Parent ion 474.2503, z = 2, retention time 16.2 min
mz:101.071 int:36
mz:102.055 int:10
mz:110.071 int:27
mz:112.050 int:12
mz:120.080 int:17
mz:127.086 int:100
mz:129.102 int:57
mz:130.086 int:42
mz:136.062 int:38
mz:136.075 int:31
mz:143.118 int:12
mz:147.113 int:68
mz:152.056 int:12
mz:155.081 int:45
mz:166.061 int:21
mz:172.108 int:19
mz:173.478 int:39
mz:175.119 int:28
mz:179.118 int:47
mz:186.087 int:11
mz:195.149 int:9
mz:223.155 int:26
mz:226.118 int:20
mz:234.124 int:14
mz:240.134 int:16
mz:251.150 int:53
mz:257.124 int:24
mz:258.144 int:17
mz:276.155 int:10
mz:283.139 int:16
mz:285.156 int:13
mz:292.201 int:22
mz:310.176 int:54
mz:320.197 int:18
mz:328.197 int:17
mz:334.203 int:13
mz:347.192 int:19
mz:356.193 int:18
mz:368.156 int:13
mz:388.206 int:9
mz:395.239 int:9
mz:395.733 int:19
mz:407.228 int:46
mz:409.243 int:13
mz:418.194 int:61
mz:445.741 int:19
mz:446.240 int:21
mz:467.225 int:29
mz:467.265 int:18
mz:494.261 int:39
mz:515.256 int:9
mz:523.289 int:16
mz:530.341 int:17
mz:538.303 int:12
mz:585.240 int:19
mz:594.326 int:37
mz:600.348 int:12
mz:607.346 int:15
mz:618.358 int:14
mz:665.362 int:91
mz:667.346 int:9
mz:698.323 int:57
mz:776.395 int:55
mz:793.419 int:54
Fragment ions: y1 +K (147.113), y2 +Y (310.176), y3 +V (409.243), y4 +N (523.289), y5 +A (594.326), y6 +A (665.362), y7 +Q (793.419), y8^2+ +P (445.741), b2 +GP (155.081), b3 +Q (283.139), y1-18 (129.102), y1-17 (130.086), y7-17 (776.395), a2 (127.086), internal-AAN (257.124), internal-ANV (285.156), internal-AANV (356.193), imm(Q) (101.071), imm(Y) (136.075), y8^2+ isotope (446.240)
Likeliest peptide: GPQAANVYK
Confidence: very strong
Mods: none; Error: -1.2 ppm; Matched intensity: 46%; Cleavages seen: 8 of 8; Species: Alicyclobacillus acidoterrestris; Order taken from the database: none

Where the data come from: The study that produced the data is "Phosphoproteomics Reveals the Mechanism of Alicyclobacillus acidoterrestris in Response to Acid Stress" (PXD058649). The analysed material came from Alicyclobacillus acidoterrestris. The sample: material: cells; medium: AAM medium. Protease: trypsin. MS2 spectra: HCD, acquired on Q Exactive HF.